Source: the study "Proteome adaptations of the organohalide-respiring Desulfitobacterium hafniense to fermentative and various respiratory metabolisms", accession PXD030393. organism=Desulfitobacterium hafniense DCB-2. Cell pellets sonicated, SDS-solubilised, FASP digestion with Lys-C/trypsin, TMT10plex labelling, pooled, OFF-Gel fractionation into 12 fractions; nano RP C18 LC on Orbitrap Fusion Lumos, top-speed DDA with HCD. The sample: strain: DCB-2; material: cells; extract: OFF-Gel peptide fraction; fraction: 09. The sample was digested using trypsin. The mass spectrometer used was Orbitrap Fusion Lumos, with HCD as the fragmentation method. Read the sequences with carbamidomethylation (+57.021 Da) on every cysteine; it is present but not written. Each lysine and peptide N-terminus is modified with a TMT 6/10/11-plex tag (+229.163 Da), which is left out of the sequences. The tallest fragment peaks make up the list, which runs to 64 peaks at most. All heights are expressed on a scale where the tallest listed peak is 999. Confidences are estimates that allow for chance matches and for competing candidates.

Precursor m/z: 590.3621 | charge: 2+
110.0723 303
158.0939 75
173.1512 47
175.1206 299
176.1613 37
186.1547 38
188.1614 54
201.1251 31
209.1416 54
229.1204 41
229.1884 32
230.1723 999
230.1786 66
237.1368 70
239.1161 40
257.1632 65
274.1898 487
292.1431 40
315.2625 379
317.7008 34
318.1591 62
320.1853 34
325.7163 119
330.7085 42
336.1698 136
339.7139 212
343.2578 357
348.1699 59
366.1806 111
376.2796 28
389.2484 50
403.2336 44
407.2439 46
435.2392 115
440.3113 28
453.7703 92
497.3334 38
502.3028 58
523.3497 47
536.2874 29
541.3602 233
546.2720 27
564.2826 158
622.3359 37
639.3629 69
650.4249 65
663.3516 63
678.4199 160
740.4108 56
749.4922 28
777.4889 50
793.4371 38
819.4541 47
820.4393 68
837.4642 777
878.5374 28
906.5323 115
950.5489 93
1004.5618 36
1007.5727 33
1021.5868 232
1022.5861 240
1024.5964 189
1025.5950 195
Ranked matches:
  LPTHVEVR (very high)
Molecular formula: C50[13C]4H91N14[15N]O14 | Calculated mass: 1178.6974 Da | Bonds covered: 7 of 7 | Source protein: mRNA interferase (Dhaf_1348, B8G286) | Neutral mass: 1178.710 Da
Interpreted peaks:
110.0723 303 immonium H
158.0939 75 y1-NH3
173.1512 47 none
175.1206 299 y1
176.1613 37 none
186.1547 38 none
188.1614 54 none
201.1251 31 VE-CO internal
209.1416 54 HV-CO internal
229.1204 41 VE internal
229.1884 32 none
230.1723 999 tag ion
230.1786 66 none
237.1368 70 HV internal
239.1161 40 TH internal
257.1632 65 y2-NH3
274.1898 487 y2
292.1431 40 none
315.2625 379 a1
317.7008 34 none
318.1591 62 PTH-H2O internal
320.1853 34 y5++
325.7163 119 none
330.7085 42 b4-H2O++
336.1698 136 PTH internal
339.7139 212 b4++
343.2578 357 b1
348.1699 59 HVE-H2O internal
366.1806 111 HVE internal
376.2796 28 none
389.2484 50 b5++
403.2336 44 y3
407.2439 46 none
435.2392 115 PTHV internal
440.3113 28 b2
453.7703 92 b6++
497.3334 38 none
502.3028 58 y4
523.3497 47 b3-H2O
536.2874 29 none
541.3602 233 b3
546.2720 27 none
564.2826 158 PTHVE internal
622.3359 37 y5-NH3
639.3629 69 y5
650.4249 65 a4
663.3516 63 PTHVEV internal
678.4199 160 b4
740.4108 56 y6
749.4922 28 a5
777.4889 50 b5
793.4371 38 none
819.4541 47 y7-H2O
820.4393 68 y7-NH3
837.4642 777 y7
878.5374 28 a6
906.5323 115 b6
950.5489 93 none
1004.5618 36 none
1007.5727 33 none
1021.5868 232 none
1022.5861 240 none
1024.5964 189 none
1025.5950 195 none